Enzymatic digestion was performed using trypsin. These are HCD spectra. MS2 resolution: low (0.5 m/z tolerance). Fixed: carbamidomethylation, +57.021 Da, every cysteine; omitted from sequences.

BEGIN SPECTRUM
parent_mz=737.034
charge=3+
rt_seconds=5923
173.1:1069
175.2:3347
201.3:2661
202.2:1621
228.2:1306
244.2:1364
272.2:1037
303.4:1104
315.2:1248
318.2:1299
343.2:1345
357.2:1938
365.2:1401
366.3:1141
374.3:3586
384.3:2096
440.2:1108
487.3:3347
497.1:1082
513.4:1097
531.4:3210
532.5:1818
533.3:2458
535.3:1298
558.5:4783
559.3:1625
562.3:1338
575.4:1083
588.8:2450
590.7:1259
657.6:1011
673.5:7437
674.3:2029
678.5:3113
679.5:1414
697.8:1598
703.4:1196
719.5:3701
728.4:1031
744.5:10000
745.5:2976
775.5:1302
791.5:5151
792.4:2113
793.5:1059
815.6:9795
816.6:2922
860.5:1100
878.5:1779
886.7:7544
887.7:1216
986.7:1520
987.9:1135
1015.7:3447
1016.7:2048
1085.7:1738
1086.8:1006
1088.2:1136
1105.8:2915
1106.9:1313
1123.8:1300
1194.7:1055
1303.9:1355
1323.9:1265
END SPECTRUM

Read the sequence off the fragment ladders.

The 3+ precursor at m/z 737.034 corresponds to a neutral mass of 2208.080 Da.

From a start of water plus a proton (19.018), the y ions read from the C-terminal end:
y1 175.2: +156.2 = R
y2 303.4: +128.2 = K/Q
y3 374.3: +70.9 = A
y4 487.3: +113.0 = L/I
y5 558.5: +71.2 = A
y6 673.5: +115.0 = D
y7 744.5: +71.0 = A
y8 815.6: +71.1 = A
y9 886.7: +71.1 = A
y10 1015.7: +129.0 = E
Whole peptide (MH+) minus the last y ion: 1193.4 = a gap that this step does not resolve

b series, N-terminal end first, starting from the mass of a proton (1.007):
b ion 384.3: +383.3 = a gap that this step does not resolve
b ion 531.4: +147.1 = F
b ion 678.5: +147.1 = F
b ion 791.5: +113.0 = L/I
b ion 878.5: +87.0 = S
b ion 1123.8: +245.3 = a gap consistent with M + N
b ion 1194.7: +70.9 = A
b ion 1323.9: +129.2 = E

Together the steps give {383.3}FFLS{245.3}AEAAADALA(K/Q)R, with each open stretch written as its mass. Any L could be I.

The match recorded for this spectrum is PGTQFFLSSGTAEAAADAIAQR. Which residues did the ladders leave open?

383.3: PGTQ, 383.180 by calculation
245.3: SGT, 245.101 by calculation
Total: 2208.081 Da calculated, 2208.080 Da from the precursor.

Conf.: 99%
Marked peaks: 175.2 y1; 228.2 a3; 303.4 y2; 374.3 y3; 384.3 b4; 487.3 y4; 513.4 b5-H2O; 531.4 b5; 558.5 y5; 562.3 b11++; 657.6 y14-H2O++; 673.5 y6; 674.3 y6 13C; 678.5 b6; 679.5 b6 13C; 744.5 y7; 745.5 y7 13C; 791.5 b7; 792.4 b7 13C; 815.6 y8; 816.6 y8 13C; 860.5 b8-H2O; 878.5 b8; 886.7 y9; 887.7 y9 13C; 1015.7 y10; 1016.7 y10 13C; 1123.8 b11; 1194.7 b12; 1323.9 b13